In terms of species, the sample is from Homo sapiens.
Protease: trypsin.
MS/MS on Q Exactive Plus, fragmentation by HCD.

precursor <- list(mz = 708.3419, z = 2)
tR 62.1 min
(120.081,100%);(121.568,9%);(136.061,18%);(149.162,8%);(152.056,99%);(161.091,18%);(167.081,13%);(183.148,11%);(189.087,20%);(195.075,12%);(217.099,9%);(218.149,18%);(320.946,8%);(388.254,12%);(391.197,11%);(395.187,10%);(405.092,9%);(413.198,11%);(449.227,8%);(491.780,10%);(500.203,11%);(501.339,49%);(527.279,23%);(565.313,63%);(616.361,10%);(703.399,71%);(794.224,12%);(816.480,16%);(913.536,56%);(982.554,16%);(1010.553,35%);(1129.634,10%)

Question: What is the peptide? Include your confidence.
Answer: STFS(ph)PISDIGLAK
Est. probability: 99%

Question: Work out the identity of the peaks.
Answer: 120.081 Imm-F; 703.399 y_7; 565.313 y_11-H3PO4²⁺; 913.536 y_9; 501.339 y_5; 189.087 b_2; 218.149 y_2; 161.091 a_2; 816.480 y_8; 982.554 y_10-H3PO4; 388.254 y_4; 616.361 y_6; 491.780 y_10-H3PO4²⁺